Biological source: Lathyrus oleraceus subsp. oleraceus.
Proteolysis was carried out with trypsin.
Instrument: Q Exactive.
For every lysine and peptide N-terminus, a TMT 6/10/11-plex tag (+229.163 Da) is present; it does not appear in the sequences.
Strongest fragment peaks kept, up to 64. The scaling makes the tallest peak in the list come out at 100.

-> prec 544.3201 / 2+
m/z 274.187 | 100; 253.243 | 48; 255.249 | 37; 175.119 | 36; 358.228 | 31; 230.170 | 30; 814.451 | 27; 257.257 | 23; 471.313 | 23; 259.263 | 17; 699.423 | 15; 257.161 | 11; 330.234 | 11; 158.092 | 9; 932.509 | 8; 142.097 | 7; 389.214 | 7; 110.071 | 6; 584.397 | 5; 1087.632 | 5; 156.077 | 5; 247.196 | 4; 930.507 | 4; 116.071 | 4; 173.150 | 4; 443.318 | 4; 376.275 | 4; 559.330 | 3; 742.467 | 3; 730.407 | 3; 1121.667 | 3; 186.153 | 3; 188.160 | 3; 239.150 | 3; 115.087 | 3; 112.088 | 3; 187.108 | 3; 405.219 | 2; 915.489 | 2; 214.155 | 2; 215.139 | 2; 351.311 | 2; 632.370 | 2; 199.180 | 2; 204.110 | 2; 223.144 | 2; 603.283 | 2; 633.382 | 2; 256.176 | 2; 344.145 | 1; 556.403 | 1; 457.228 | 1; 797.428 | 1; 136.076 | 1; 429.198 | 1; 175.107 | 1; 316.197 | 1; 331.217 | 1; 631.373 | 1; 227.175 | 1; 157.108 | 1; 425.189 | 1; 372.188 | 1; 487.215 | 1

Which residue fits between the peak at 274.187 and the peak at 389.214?
Measured gap 115.027 versus residue mass 115.027: a match to aspartate (D).

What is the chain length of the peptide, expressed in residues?
It contains 7 residues.

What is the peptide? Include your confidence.
  QLIDDVR: 0.99

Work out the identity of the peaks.
y1 (175.119); y2 (274.187); y3 (389.214); y6 (730.407); b1 (358.228); b2 (471.313); b3 (584.397); b4 (699.423); b5 (814.451); y1-H2O (157.108); y1-NH3 (158.092); y2-H2O (256.176); y2-NH3 (257.161); y3-NH3 (372.188); y4-NH3 (487.215); b5-NH3 (797.428); a1 (330.234); a2 (443.318); a3 (556.403); precursor (1087.632); internal LI-CO (199.180); internal LI (227.175); internal IDD (344.145); internal LIDD (457.228); R-NH3 immonium (112.088); cleaved tag (230.170)

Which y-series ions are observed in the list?
y1, y2, y3 and y6.

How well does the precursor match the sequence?
m/z (calc) = 544.3191; error = +1.9 ppm.